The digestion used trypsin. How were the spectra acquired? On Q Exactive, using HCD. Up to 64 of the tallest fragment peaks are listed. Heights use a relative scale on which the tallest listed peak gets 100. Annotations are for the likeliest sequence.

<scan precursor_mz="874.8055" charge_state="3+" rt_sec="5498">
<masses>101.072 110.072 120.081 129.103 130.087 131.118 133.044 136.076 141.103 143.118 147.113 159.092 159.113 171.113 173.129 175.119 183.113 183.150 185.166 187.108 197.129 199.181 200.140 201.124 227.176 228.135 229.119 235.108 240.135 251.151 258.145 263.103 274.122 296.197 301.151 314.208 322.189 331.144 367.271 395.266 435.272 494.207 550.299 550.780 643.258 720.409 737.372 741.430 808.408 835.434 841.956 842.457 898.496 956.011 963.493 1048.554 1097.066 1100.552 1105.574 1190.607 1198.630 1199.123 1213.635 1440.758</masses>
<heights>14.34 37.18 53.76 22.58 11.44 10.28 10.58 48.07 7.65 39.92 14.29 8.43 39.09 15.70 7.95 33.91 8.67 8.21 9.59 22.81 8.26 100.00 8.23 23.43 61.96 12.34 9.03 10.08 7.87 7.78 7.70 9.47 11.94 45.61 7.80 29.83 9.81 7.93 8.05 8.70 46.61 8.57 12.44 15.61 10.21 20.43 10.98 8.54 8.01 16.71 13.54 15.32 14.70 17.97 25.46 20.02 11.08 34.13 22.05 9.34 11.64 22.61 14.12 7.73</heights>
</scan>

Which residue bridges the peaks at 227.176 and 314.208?
Gap of 87.032 observed, consistent with residue mass 87.032 for serine (S).

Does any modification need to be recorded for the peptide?
Yes. Present: a diglycine remnant of ubiquitin on K10.

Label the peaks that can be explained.
175.119,y1 +R
322.189,y2 +F
435.272,y3 +L
550.299,y4 +D
720.409,y6 +AV
835.434,y7 +D
963.493,y8 +Q
1100.552,y9 +H
550.780,y9^2+
1213.635,y10 +L
1440.758,y12 +NL
841.956,y13^2+ +K(+114.04)
898.496,y14^2+ +L
956.011,y15^2+ +D
1048.554,y17^2+ +GQ
1105.574,y18^2+ +N
1198.630,y20^2+ +SV
227.176,b2 +IL
314.208,b3 +S
1097.066,y18-NH3^2+
296.197,b3-H2O
395.266,b4-H2O
199.181,a2
143.118,int AV-CO
159.113,int SV-CO
171.113,int AV
173.129,int LS-CO
183.113,int LS-H2O
187.108,int SV
200.140,int NL-CO
201.124,int LS
228.135,int NL
229.119,int DL
251.151,int LH
301.151,int SVN
101.072,imm. Q
110.072,imm. H
120.081,imm. F
842.457,y13^2+ isotope
1199.123,y20^2+ isotope

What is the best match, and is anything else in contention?
ILSVNGQDLK(+114.04)NLLHQDAVDLFR
Posterior probability: 0.99

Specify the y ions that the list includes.
y1, y2, y3, y4, y6, y7, y8, y9, y10, y12, y13, y14, y15, y17, y18 and y20.

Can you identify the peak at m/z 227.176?
Peak at m/z 227.176, assigned b2: the first 2 residues (IL), charge 1+.